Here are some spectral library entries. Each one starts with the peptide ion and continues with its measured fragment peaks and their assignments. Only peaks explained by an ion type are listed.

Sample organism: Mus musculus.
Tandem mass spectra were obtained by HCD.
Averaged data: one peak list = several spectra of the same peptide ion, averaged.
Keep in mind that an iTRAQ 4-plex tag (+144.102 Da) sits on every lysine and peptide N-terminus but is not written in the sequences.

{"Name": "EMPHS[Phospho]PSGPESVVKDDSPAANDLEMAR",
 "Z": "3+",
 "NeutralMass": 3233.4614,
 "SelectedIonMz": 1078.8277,
 "masses": [175.119,235.119,274.151,377.196,405.192,619.324,639.310,708.325,838.905,866.942,888.448,888.936,981.492,981.979,987.786,1025.486,1046.170,1072.834,1087.522,1174.552,1215.087,1249.599,1259.583,1289.573,1366.650,1404.594,1405.579,1415.648],
 "heights": [2,4,3,2,12,4,5,24,4,2,3,2,4,9,2,4,100,5,5,12,26,9,3,5,6,3,3,5],
 "ann": ["y1","internal-PH","b1","y3","b2","y5","b4","b5-H3PO4","y14^2","b14-H3PO4^2","y15^2","y15^2 iso1","y17^2","b16-H3PO4^2","y26^3","b17-H3PO4^2","p-H3PO4^3","p-H2O^3","y10","y11","y22^2","y23-H3PO4^2","b22-H3PO4^2","y12","y25-H3PO4^2","y13","y13 iso1","y25^2"]}
Probability correct: 95%

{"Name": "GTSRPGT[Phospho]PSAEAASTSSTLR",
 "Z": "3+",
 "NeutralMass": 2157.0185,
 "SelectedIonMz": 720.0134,
 "masses": [174.135,175.119,202.132,238.118,256.129,273.660,350.698,385.174,392.216,440.743,476.280,484.258,519.777,524.241,529.286,546.315,559.761,563.317,584.299,619.817,633.285,639.318,655.336,664.366,668.802,687.356,704.327,714.011,751.395,783.424,822.434,893.471,929.968,1022.512,1093.550,1259.617,1277.635],
 "heights": [2,9,2,3,2,3,3,2,100,4,2,4,5,8,4,5,3,5,14,11,3,5,6,6,4,76,2,6,13,10,14,14,2,6,6,2,29],
 "ann": ["a1","y1","b1","internal-PSA-H2O","internal-PSA","b4^2","b6^2","internal-PSAE","b7-H3PO4^2","b8-H3PO4^2","y4","b9-H3PO4^2","b10-H3PO4^2","b9-H2O^2","b4-NH3","b4","b10-H2O^2","y5","b11-H3PO4^2","b12-H3PO4^2","b11^2","y13^2","b13-H3PO4^2","y6","b12^2","p-H3PO4^3","b13^2","p-H2O^3","y7","b7-H3PO4","y8","y9","y19-H3PO4^2","y10","y11","y13-H2O","y13"]}
Probability correct: 99%

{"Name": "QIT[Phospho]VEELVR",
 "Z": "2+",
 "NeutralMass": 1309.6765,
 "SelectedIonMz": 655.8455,
 "masses": [145.108,158.092,175.119,245.173,273.168,386.254,387.272,469.289,516.315,568.361,606.857,645.357,744.424,826.442,827.460,939.534,940.543],
 "heights": [17,3,25,9,29,7,7,14,10,3,100,10,15,9,27,4,28],
 "ann": ["whole tag","y1-NH3","y1","a1","b1","b2","y3","b3-H3PO4","y4","b4-H3PO4","p-H3PO4^2","y5","y6","b6-H3PO4","y7-H3PO4","b7-H3PO4","y8-H3PO4"]}
Probability correct: 99%